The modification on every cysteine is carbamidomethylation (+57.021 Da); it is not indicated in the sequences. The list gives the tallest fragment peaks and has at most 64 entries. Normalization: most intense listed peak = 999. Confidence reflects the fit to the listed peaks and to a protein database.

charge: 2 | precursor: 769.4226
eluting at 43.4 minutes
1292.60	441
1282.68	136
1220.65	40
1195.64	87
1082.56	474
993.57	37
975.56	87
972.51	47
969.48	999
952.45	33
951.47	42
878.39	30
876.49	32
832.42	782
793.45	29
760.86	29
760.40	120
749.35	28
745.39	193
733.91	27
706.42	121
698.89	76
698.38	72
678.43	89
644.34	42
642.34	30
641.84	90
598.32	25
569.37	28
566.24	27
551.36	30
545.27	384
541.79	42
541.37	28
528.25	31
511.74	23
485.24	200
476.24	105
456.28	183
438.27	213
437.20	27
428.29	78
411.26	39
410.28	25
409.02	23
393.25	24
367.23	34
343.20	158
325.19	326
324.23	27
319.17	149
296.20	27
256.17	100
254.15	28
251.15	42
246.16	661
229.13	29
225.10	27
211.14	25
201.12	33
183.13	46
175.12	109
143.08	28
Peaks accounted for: {"175.12": "y1 +R", "319.17": "y3 +GS", "545.27": "y5 +PE", "644.34": "y6 +V", "745.39": "y7 +T", "832.42": "y8 +S", "969.48": "y9 +H", "485.24": "y9 2+", "1082.56": "y10 +L", "541.79": "y10 2+", "1195.64": "y11 +L", "598.32": "y11 2+", "1282.68": "y12 +S", "641.84": "y12 2+", "698.38": "y13 2+ +L", "733.91": "y14 2+ +A", "143.08": "b2 +AA", "256.17": "b3 +L", "343.20": "b4 +S", "456.28": "b5 +L", "569.37": "b6 +L", "706.42": "b7 +H", "793.45": "b8 +S", "993.57": "b10 +TV", "951.47": "y9-H2O", "952.45": "y9-NH3", "476.24": "y9-H2O 2+", "325.19": "b4-H2O", "438.27": "b5-H2O", "551.36": "b6-H2O", "876.49": "b9-H2O", "975.56": "b10-H2O", "428.29": "a5", "541.37": "a6", "678.43": "a7", "201.12": "internal LS", "225.10": "internal HS", "251.15": "internal LH", "698.89": "y13 2+ isotope"}
Match: AALSLLHSTVPEGSR (0.99)
Mods: none | Theoretical neutral mass: 1536.8260 Da | Error: +3.0 ppm | Share of listed intensity explained: 76% | Backbone bonds with an ion: 12 of 14 | Protein match: UDP-N-acetylmuramoyl-tripeptide--D-alanyl-D-alanine ligase (murF, Q57C74) | Position in protein: 360-374 | Protein's organism: Brucella abortus | Residues the ladder does not order: P11-E12, G13-S14

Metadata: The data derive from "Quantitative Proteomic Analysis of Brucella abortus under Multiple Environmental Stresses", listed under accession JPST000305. Biological source: Brucella abortus. Digestion protease: trypsin. Spectra from Q Exactive.